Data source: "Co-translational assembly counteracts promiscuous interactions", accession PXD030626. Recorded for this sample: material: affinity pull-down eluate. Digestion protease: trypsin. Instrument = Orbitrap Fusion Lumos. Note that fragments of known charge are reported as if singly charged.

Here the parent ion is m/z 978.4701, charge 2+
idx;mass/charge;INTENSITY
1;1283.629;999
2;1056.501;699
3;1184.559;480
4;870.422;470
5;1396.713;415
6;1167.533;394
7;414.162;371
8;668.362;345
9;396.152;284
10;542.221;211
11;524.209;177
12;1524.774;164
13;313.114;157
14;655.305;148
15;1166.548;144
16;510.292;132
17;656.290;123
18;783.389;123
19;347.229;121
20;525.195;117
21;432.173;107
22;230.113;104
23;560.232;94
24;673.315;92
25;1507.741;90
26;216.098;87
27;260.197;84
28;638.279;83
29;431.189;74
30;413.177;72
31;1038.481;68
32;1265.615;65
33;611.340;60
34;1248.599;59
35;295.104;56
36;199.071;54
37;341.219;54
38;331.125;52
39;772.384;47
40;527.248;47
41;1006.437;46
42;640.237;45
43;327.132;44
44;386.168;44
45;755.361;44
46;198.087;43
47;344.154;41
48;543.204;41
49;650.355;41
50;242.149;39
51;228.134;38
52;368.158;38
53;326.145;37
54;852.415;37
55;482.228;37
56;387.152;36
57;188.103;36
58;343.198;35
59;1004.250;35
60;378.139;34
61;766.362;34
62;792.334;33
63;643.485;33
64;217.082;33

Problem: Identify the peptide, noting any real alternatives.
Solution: ESNTQIVQWSDGTYSLK (near certain)

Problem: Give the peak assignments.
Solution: internal NT-CO at 188.103; internal NT-H2O at 198.087; b2-H2O+ at 199.071; internal NT at 216.098; b2+ at 217.082; internal VQ at 228.134; internal TQ at 230.113; internal QI at 242.149; y2+ at 260.197; b3-H2O+ at 313.114; internal NTQ-H2O at 326.145; b3+ at 331.125; internal QIV at 341.219; internal TQI at 343.198; internal NTQ at 344.154; y3+ at 347.229; b4-H2O+ at 414.162; internal SNTQ at 431.189; b4+ at 432.173; y4+ at 510.292; b5-H2O+ at 542.221; b5-NH3+ at 543.204; b5+ at 560.232; y5+ at 611.340; y6-H2O+ at 650.355; b6-H2O+ at 655.305; b6-NH3+ at 656.290; y6+ at 668.362; b6+ at 673.315; b7-NH3+ at 755.361; y7-NH3+ at 766.362; b7+ at 772.384; y7+ at 783.389; y8-H2O+ at 852.415; y8+ at 870.422; y9-H2O+ at 1038.481; y9+ at 1056.501; y10-H2O+ at 1166.548; y10-NH3+ at 1167.533; y10+ at 1184.559; y11-H2O+ at 1265.615; y11+ at 1283.629; y12+ at 1396.713; y13-NH3+ at 1507.741; y13+ at 1524.774

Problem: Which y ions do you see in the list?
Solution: y2, y3, y4, y5, y6, y7, y8, y9, y10, y11, y12 and y13.

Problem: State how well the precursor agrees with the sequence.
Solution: Calculated m/z: 978.4709; error: -0.8 ppm.

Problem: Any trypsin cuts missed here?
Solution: None present.

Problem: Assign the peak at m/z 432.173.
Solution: Peak at m/z 432.173, assigned b4+: the first 4 residues (ESNT), charge 1+.